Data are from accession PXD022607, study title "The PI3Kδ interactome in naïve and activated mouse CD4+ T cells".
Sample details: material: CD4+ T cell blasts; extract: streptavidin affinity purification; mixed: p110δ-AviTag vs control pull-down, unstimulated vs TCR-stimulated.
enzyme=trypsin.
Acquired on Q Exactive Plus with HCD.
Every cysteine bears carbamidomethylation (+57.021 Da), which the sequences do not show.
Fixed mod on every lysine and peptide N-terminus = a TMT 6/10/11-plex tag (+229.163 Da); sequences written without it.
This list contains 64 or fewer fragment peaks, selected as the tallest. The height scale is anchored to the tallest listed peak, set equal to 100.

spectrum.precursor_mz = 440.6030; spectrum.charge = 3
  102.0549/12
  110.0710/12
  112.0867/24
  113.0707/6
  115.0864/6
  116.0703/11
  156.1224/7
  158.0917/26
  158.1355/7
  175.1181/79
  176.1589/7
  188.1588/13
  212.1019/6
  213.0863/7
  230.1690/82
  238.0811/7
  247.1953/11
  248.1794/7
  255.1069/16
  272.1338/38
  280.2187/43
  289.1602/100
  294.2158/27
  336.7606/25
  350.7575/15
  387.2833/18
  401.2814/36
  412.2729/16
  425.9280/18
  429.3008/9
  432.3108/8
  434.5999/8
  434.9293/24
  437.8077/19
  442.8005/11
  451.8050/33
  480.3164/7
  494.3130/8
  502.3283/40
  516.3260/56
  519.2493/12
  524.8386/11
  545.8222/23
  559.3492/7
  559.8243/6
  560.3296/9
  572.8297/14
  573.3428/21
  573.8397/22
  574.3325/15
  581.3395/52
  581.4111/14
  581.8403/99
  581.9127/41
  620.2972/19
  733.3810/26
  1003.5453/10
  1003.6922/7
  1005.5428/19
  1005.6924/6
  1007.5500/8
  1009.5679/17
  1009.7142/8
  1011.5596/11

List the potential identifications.
KLTTENR (confident, 99%)

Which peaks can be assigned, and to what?
y1: 175.1181
y2: 289.1602
y4: 519.2493
y5: 620.2972
y6: 733.3810
b1^2+: 294.2158
b2^2+: 350.7575
b3^2+: 401.2814
b4^2+: 451.8050
b5^2+: 516.3260
b6^2+: 573.3428
y1-NH3: 158.0917
y2-NH3: 272.1338
b4-H2O^2+: 442.8005
precursor-H2O^3+: 434.5999
precursor-NH3^3+: 434.9293
immonium E: 102.0549
immonium R-NH3: 112.0867
tag ion: 230.1690
b6^2+ M+1: 573.8397

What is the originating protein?
Serine/threonine-protein kinase 10 (Stk10, O55098), residues 711 to 717.